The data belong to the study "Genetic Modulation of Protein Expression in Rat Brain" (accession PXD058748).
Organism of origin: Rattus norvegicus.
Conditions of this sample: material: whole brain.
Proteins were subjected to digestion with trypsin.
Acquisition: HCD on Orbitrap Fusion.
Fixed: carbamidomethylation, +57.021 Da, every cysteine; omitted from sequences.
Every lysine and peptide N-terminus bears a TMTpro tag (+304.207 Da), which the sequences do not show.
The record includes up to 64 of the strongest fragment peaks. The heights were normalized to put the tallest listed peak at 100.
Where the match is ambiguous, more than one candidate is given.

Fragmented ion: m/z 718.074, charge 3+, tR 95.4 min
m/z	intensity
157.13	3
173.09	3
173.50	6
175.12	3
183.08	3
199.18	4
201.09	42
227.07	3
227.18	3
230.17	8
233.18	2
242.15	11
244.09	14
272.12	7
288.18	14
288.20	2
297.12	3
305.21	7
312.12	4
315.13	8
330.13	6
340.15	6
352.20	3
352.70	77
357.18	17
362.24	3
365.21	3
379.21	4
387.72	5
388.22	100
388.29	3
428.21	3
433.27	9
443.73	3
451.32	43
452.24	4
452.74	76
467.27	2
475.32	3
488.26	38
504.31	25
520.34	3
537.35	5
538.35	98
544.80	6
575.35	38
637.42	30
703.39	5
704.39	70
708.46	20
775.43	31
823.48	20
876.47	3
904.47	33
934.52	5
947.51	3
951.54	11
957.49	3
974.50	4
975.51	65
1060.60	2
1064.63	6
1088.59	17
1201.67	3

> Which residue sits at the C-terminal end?
It is lysine (K).

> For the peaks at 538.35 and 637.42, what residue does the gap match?
The gap amounts to 99.07; the matching residue is valine (V) at residue mass 99.07.

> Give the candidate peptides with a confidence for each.
GAAAEAEAILQDAVSK [confident, 99%]

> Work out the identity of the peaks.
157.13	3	unknown
173.09	3	internal-AE-CO
173.50	6	unknown
175.12	3	unknown
183.08	3	internal-AE-H2O
199.18	4	internal-IL-CO
201.09	42	internal-AE
227.07	3	unknown
227.18	3	internal-IL
230.17	8	unknown
233.18	2	unknown
242.15	11	internal-LQ
244.09	14	internal-QD
272.12	7	internal-AAE
288.18	14	unknown
288.20	2	unknown
297.12	3	unknown
305.21	7	intact tag
312.12	4	internal-EAE-H2O
315.13	8	internal-QDA
330.13	6	internal-EAE
340.15	6	unknown
352.20	3	unknown
352.70	77	unknown
357.18	17	internal-LQD
362.24	3	b1
365.21	3	unknown
379.21	4	unknown
387.72	5	unknown
388.22	100	unknown
388.29	3	unknown
428.21	3	internal-LQDA
433.27	9	b2
443.73	3	unknown
451.32	43	y1
452.24	4	unknown
452.74	76	unknown
467.27	2	y6-H2O^2
475.32	3	unknown
488.26	38	unknown
504.31	25	b3
520.34	3	y2-H2O
537.35	5	unknown
538.35	98	y2
544.80	6	unknown
575.35	38	b4
637.42	30	y3
703.39	5	unknown
704.39	70	b5
708.46	20	y4
775.43	31	b6
823.48	20	y5
876.47	3	a7
904.47	33	b7
934.52	5	y6-NH3
947.51	3	a8
951.54	11	y6
957.49	3	b8-H2O
974.50	4	unknown
975.51	65	b8
1060.60	2	a9
1064.63	6	y7
1088.59	17	b9
1201.67	3	b10

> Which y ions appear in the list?
y1, y2, y3, y4, y5, y6 and y7.